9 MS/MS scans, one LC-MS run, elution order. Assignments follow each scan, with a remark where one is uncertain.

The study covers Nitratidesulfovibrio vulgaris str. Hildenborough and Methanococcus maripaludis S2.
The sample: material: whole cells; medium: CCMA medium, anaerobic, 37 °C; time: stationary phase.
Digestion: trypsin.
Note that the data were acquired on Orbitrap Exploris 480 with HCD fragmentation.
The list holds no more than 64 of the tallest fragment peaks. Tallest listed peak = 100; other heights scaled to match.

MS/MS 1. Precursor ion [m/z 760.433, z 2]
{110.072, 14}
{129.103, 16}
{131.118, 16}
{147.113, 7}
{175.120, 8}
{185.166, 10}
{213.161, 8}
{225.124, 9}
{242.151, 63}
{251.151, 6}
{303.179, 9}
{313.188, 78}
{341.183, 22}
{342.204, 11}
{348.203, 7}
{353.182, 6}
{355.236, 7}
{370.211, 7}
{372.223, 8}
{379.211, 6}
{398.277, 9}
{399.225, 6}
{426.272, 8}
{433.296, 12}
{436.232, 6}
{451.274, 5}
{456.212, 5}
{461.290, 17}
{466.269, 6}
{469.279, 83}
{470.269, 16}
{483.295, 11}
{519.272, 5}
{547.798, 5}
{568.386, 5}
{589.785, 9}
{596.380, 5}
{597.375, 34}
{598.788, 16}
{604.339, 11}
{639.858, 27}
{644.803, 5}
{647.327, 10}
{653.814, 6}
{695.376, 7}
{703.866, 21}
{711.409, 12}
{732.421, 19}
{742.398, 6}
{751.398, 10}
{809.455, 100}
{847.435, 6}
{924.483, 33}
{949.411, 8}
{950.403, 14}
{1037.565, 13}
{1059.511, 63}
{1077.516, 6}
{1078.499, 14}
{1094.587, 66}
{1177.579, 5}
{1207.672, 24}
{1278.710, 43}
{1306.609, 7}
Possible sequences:
1. LQALGLDPDKPPQK (secure, 99%)
Interpreted peaks: 129.103 -> y1-H2O+; 147.113 -> y1+; 225.124 -> b2-NH3+; 242.151 -> b2+; 313.188 -> b3+; 341.183 -> int. PDK; 355.236 -> int. ALGL; 370.211 -> int. QALG; 372.223 -> y3+; 398.277 -> a4+; 399.225 -> int. LGLD; 426.272 -> b4+; 456.212 -> int. DPDK; 466.269 -> b5-NH3+; 469.279 -> y4+; 483.295 -> b5+; 547.798 -> y10++; 568.386 -> a6+; 596.380 -> b6+; 597.375 -> y5+; 604.339 -> y11++; 639.858 -> y12++; 695.376 -> y6-NH3+; 711.409 -> b7+; 809.455 -> y7+; 924.483 -> y8+; 1037.565 -> y9+; 1094.587 -> y10+; 1207.672 -> y11+; 1278.710 -> y12+
Further peaks fit a co-eluting peptide: IPLHPDLTSAGDAGR (2+, m/z 760.40): 175.120 -> y1+; 303.179 -> y3+; 461.290 -> b4+; 847.435 -> y9+; 1059.511 -> y11+

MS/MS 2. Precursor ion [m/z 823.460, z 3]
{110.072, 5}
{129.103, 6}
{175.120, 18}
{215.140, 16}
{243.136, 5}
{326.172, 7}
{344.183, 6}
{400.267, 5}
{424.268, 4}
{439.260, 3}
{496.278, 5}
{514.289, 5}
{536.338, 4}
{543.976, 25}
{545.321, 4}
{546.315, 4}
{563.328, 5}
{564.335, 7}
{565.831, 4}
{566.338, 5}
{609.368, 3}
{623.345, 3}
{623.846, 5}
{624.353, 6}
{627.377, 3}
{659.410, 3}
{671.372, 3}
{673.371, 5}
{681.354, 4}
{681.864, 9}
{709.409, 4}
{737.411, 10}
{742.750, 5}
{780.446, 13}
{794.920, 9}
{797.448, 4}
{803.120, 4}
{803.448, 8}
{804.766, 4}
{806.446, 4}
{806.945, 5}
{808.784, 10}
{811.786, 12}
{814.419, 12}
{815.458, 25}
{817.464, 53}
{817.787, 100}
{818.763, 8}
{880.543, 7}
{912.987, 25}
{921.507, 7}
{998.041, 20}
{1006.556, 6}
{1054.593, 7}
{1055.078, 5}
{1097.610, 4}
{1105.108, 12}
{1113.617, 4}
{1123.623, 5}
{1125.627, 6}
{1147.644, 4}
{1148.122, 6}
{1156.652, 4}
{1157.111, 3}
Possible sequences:
1. EITIGIPDRHGRNEILQIHTR (secure, 99%)
Interpreted peaks: 110.072 -> Imm-H; 175.120 -> y1+; 215.140 -> a2+; 243.136 -> b2+; 326.172 -> b3-H2O+; 344.183 -> b3+; 439.260 -> b4-H2O+; 496.278 -> b5-H2O+; 514.289 -> b5+; 609.368 -> b6-H2O+; 627.377 -> b6+; 673.371 -> b12++; 737.411 -> y12++; 742.750 -> y19+++; 780.446 -> y20+++; 794.920 -> b14++; 806.446 -> y13-H2O++; 806.945 -> y13-NH3++; 815.458 -> y13++; 817.464 -> prec-H2O+++; 817.787 -> prec-NH3+++; 880.543 -> y7+; 912.987 -> y15-NH3++; 921.507 -> y15++; 998.041 -> y17-NH3++; 1006.556 -> y17++; 1054.593 -> y18-NH3++; 1105.108 -> y19-NH3++; 1113.617 -> y19++; 1123.623 -> y9+; 1147.644 -> b20++

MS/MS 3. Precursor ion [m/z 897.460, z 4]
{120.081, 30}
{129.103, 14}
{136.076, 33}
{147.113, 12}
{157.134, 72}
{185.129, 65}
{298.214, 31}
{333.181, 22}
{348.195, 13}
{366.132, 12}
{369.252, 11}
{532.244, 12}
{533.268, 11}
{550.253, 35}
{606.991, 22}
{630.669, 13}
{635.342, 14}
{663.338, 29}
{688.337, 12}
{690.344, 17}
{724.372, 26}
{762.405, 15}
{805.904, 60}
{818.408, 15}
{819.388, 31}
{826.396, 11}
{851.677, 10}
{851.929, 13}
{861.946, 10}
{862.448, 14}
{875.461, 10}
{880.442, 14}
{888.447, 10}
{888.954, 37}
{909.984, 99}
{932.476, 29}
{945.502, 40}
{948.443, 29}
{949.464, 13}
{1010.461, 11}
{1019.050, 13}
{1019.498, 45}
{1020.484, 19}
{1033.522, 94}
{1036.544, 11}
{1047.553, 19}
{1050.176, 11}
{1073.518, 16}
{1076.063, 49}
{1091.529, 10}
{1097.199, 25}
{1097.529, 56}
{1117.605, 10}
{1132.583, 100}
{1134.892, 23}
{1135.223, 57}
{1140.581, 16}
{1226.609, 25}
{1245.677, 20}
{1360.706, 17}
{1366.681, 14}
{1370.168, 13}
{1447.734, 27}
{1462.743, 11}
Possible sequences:
1. ALLAADGHVTSVGDEGGFAPNLKSHDEAFKYITR (probable, 90%)
Interpreted peaks: 120.081 -> Imm-F; 136.076 -> Imm-Y; 157.134 -> a2+; 185.129 -> b2+; 298.214 -> b3+; 369.252 -> b4+; 606.991 -> y15+++; 630.669 -> y16+++; 909.984 -> y15++; 945.502 -> y16++; 1019.050 -> y17++; 1036.544 -> b11+; 1047.553 -> y18++; 1073.518 -> y30+++; 1076.063 -> y19++; 1097.199 -> y31+++; 1097.529 -> y31+++ M+1; 1117.605 -> b12-H2O+; 1134.892 -> y32+++; 1135.223 -> y32+++ M+1; 1140.581 -> y20++; 1226.609 -> y22++; 1366.681 -> y11+; 1370.168 -> y25++

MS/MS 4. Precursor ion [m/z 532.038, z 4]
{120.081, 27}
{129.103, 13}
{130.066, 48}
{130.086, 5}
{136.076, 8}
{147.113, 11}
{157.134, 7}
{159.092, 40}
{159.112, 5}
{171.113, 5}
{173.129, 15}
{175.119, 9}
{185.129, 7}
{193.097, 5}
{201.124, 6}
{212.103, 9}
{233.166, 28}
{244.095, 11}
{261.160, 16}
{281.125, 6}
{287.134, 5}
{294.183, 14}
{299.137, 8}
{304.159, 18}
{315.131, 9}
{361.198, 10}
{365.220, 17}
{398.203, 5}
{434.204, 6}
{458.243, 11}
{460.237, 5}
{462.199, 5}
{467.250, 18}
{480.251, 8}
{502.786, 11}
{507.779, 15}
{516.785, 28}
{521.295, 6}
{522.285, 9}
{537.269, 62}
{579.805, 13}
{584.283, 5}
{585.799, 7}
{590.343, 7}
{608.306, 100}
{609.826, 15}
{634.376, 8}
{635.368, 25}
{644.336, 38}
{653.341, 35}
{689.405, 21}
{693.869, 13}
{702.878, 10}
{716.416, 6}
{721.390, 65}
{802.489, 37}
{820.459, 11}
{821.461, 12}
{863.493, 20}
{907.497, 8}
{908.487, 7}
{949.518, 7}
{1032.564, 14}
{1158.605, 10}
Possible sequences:
1. AKHNALPNSVWSVLAGDAFK (secure, 99%)
Interpreted peaks: 120.081 -> Imm-F; 129.103 -> y1-H2O+; 130.086 -> y1-NH3+; 147.113 -> y1+; 157.134 -> int. AL-CO; 159.092 -> Imm-W; 185.129 -> int. AL; 212.103 -> int. PN; 244.095 -> int. AGD; 281.125 -> int. PNS-H2O; 294.183 -> y2+; 299.137 -> int. PNS; 315.131 -> int. AGDA; 361.198 -> y7++; 365.220 -> y3+; 398.203 -> int. PNSV; 458.243 -> b9-H2O++; 467.250 -> b9++; 480.251 -> y4+; 507.779 -> b10-H2O++; 516.785 -> b10++; 522.285 -> b5+; 537.269 -> y5+; 584.283 -> int. PNSVW; 608.306 -> y6+; 609.826 -> b11++; 635.368 -> b6+; 644.336 -> b12-H2O++; 653.341 -> b12++; 693.869 -> b13-H2O++; 702.878 -> b13++; 721.390 -> y7+; 820.459 -> y8+; 907.497 -> y9+; 1032.564 -> b10+

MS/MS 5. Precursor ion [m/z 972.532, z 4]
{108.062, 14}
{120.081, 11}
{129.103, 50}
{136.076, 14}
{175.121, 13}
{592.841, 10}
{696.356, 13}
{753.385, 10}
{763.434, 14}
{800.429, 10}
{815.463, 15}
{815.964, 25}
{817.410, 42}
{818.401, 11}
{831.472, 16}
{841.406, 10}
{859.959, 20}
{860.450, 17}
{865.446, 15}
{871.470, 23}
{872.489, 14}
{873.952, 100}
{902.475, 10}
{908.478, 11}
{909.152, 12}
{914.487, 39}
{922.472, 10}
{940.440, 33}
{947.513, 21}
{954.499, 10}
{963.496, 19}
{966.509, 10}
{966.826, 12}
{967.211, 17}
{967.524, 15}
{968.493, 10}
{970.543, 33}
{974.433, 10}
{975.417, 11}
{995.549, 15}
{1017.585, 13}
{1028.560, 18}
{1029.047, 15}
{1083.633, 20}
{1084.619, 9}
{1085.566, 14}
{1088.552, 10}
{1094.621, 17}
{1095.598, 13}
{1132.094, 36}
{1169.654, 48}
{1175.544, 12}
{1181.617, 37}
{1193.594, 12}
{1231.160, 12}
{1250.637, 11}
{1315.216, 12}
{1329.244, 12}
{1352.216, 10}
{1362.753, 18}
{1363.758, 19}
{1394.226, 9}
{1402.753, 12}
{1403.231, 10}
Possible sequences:
1. KAMLQDIAVLTGGQVVSEDM(+15.99)GIKLENISVADLGTAKR (probable, 90%)
Interpreted peaks: 175.121 -> y1+; 592.841 -> b11++; 763.434 -> b15++; 800.429 -> b7+; 831.472 -> y8+; 871.470 -> b8+; 970.543 -> b9+; 1017.585 -> y10+; 1083.633 -> b10+; 1088.552 -> y20++; 1132.094 -> y21++; 1181.617 -> y22++; 1231.160 -> y23++; 1352.216 -> y26++; 1394.226 -> y27-NH3++; 1402.753 -> y27++

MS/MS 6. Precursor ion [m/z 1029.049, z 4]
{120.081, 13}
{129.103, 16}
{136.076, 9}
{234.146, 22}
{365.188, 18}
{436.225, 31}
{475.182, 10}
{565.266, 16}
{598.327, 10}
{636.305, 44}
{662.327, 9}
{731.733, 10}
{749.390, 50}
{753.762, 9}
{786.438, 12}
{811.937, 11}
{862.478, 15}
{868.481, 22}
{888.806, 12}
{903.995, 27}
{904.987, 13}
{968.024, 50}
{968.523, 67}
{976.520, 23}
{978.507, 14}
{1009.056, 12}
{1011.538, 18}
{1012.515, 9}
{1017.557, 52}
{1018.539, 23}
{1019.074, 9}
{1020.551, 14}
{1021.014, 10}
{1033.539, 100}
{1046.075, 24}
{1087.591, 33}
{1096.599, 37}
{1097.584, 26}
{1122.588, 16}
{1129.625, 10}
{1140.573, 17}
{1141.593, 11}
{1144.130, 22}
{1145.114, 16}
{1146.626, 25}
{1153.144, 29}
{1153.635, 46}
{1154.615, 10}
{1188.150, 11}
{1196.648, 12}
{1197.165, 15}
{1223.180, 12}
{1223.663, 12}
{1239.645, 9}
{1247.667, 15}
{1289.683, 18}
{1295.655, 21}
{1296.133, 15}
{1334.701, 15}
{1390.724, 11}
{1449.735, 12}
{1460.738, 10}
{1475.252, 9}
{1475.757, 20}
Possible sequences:
1. ELGNLAKPTRDQK(+42.01)EIAQVGTISANSDSTIGNIIAEAMSK (uncertain, 50%)
2. ELGNLAK(+42.01)PTRDQKEIAQVGTISANSDSTIGNIIAEAMSK (uncertain, 40%)
Interpreted peaks under the best match: 129.103 -> y1-H2O+; 234.146 -> y2+; 365.188 -> y3+; 436.225 -> y4+; 565.266 -> y5+; 598.327 -> b6+; 636.305 -> y6+; 749.390 -> y7+; 811.937 -> b14++; 862.478 -> y8+; 868.481 -> b15++; 888.806 -> b25+++; 903.995 -> b16++; 968.024 -> b17++; 968.523 -> b17++ M+1; 976.520 -> y9+; 1009.056 -> b18-NH3++; 1017.557 -> b18++; 1033.539 -> y10+; 1046.075 -> b19++; 1087.591 -> b20-H2O++; 1096.599 -> b20++; 1144.130 -> b21-H2O++; 1146.626 -> y11+; 1153.144 -> b21++; 1188.150 -> b22-NH3++; 1196.648 -> b22++; 1223.180 -> b23-H2O++; 1223.663 -> b23-NH3++; 1247.667 -> y12+; 1334.701 -> y13+; 1449.735 -> y14+; 1475.252 -> b28-H2O++; 1475.757 -> b28-NH3++

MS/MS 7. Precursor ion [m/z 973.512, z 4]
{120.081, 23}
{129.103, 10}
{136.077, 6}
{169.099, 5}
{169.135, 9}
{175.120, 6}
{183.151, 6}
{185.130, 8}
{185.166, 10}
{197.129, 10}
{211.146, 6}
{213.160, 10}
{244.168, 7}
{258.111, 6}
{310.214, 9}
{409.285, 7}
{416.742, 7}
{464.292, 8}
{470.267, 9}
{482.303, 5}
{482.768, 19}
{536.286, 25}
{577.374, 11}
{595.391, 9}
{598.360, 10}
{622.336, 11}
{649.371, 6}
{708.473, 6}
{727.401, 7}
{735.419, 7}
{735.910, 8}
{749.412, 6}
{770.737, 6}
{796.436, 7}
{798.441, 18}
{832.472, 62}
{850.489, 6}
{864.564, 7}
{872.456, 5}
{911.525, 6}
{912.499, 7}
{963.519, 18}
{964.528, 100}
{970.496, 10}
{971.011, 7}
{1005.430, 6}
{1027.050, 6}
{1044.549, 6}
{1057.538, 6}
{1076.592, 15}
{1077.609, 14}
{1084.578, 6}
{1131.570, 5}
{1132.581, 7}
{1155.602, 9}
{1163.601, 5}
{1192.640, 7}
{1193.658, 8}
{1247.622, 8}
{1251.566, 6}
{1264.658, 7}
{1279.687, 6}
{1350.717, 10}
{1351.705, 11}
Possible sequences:
1. VLPVPLMNIINGGAHAPNNLDIQEFM(+15.99)IMPIGAATFR (uncertain, 55%)
2. VLPVPLM(+15.99)NIINGGAHAPNNLDIQEFMIMPIGAATFR (outside chance, 30%)
Interpreted peaks under the best match: 120.081 -> Imm-F; 175.120 -> y1+; 185.166 -> a2+; 213.160 -> b2+; 310.214 -> b3+; 409.285 -> b4+; 416.742 -> y8++; 470.267 -> int. LDIQ; 622.336 -> y6+; 735.419 -> y7+; 832.472 -> y8+; 963.519 -> y9+; 1076.592 -> y10+; 1264.658 -> y35+++
Further peaks fit a co-eluting peptide: LSAPLILGVGTGENFVASDIPAFLPYTR (3+, m/z 973.54): 482.303 -> b5+; 536.286 -> y4+; 649.371 -> y5+; 708.473 -> b7+; 796.436 -> y6+; 864.564 -> b9+; 964.528 -> y8+; 1077.609 -> y9+; 1192.640 -> y10+; 1350.717 -> y12+

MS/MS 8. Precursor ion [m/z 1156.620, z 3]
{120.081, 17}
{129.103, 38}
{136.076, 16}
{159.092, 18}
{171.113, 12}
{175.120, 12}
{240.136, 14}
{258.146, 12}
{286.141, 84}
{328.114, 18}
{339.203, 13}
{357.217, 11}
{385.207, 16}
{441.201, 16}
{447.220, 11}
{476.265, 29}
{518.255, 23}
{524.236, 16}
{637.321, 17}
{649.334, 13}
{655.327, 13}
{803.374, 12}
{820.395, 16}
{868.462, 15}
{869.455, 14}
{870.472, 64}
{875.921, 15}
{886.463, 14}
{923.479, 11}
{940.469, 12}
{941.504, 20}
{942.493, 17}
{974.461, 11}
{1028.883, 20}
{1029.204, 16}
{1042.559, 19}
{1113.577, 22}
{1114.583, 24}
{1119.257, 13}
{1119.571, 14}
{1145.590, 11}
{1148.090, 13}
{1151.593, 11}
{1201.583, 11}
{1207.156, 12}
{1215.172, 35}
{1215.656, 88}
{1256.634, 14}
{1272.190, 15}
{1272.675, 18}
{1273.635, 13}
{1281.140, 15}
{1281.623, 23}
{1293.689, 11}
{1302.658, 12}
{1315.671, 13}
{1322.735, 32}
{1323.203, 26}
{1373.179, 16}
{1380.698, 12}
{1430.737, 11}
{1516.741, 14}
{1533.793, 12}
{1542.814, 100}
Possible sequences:
1. GDLVPDDITIPMVLETLKSKGANGWLLDGFPR (uncertain, 60%)
2. something else (uncertain, 40%)
Interpreted peaks: 120.081 -> Imm-F; 159.092 -> Imm-W; 175.120 -> y1+; 258.146 -> a3+; 286.141 -> b3+; 328.114 -> int. PDD; 357.217 -> a4+; 385.207 -> b4+; 441.201 -> int. PDDI; 476.265 -> y4+; 1042.559 -> y9-H2O+; 1215.172 -> y22++; 1302.658 -> y12+; 1430.737 -> y13+; 1533.793 -> y28-NH3++

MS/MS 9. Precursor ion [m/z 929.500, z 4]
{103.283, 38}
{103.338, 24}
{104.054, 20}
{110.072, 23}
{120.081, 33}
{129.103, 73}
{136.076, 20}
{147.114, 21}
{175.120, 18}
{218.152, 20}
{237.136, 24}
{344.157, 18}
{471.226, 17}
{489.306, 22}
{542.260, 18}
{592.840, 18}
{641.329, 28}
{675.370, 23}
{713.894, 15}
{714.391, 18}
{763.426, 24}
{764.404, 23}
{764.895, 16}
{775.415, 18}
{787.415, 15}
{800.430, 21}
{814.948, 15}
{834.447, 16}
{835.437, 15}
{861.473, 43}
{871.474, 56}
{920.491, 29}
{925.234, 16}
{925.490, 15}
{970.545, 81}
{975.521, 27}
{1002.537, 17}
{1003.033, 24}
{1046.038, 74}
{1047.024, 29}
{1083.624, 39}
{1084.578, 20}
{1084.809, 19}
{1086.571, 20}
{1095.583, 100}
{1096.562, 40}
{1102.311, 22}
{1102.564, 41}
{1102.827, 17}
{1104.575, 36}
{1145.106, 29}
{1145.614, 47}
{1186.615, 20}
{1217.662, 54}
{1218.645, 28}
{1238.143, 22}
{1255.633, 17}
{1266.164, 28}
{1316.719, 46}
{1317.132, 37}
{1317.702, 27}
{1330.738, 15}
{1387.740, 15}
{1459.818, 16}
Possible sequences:
1. KAMLQDIAVLTGGQVVSEDMGIKLENISVADLGTAK (probable, 90%)
Interpreted peaks: 104.054 -> Imm-M; 129.103 -> y1-H2O+; 147.114 -> y1+; 218.152 -> y2+; 344.157 -> int. TGGQ; 489.306 -> y5+; 592.840 -> b11++; 675.370 -> y7+; 713.894 -> b14++; 714.391 -> b14++ M+1; 763.426 -> b15++; 800.430 -> b7+; 861.473 -> y9+; 871.474 -> b8+; 925.234 -> prec-NH3++++; 925.490 -> prec-NH3++++ M+1; 970.545 -> b9+; 1002.537 -> y19++; 1003.033 -> y19++ M+1; 1046.038 -> y20++; 1083.624 -> b10+; 1086.571 -> y21-H2O++; 1095.583 -> y21++; 1145.106 -> y22++; 1145.614 -> y22++ M+1; 1217.662 -> y12+; 1266.164 -> y25++; 1330.738 -> y13+
Further peaks fit a co-eluting peptide: GAEAAAAVLETVRVMEQL (2+, m/z 929.50): 542.260 -> b7+; 641.329 -> b8+; 775.415 -> y6+; 1104.575 -> y9+